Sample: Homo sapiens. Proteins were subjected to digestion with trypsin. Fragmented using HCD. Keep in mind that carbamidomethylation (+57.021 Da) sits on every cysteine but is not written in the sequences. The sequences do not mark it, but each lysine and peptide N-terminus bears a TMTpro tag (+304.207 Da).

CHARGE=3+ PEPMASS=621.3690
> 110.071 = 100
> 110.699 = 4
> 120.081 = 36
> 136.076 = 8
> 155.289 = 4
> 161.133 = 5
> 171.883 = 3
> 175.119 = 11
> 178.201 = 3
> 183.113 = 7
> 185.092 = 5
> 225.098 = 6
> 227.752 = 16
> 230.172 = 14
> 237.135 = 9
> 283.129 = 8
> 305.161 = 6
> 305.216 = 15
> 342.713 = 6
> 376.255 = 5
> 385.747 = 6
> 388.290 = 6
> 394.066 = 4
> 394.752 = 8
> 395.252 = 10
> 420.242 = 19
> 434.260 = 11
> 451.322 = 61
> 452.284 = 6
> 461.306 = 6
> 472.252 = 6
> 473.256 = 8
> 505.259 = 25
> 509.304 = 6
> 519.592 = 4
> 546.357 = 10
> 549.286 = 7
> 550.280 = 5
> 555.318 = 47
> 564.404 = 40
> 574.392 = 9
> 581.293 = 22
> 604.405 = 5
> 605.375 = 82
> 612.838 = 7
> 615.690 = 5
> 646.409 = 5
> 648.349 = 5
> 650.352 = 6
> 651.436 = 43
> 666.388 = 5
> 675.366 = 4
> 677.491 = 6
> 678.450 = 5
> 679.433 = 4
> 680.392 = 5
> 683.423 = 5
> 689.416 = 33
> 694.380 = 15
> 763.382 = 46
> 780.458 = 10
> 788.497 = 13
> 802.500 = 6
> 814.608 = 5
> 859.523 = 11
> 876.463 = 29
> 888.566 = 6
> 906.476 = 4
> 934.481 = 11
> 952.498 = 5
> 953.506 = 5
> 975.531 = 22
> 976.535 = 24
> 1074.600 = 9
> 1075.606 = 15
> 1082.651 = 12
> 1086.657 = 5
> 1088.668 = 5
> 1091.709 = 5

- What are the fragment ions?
  451.32: y1 | 564.40: y2 | 651.44: y3 | 788.50: y4 | 394.75: y4(2+) | 420.24: b1 | 549.29: b2 | 648.35: b3 | 763.38: b4 | 876.46: b5 | 975.53: b6 | 1074.60: b7 | 385.75: y4-H2O(2+) | 615.69: precursor-NH3(3+) | 110.07: H immonium | 305.22: cleaved tag | 976.54: b6+i

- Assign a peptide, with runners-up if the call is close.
  N[Deamidated]EVDLVVHSLK (secure, 99%)

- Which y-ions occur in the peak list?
  y1, y2, y3 and y4.

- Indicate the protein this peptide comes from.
  Porphobilinogen deaminase (HMBS, P08397), residues 88 to 98.

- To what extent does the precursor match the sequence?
  The m/z calculates to 621.3675, so the error is +2.4 ppm.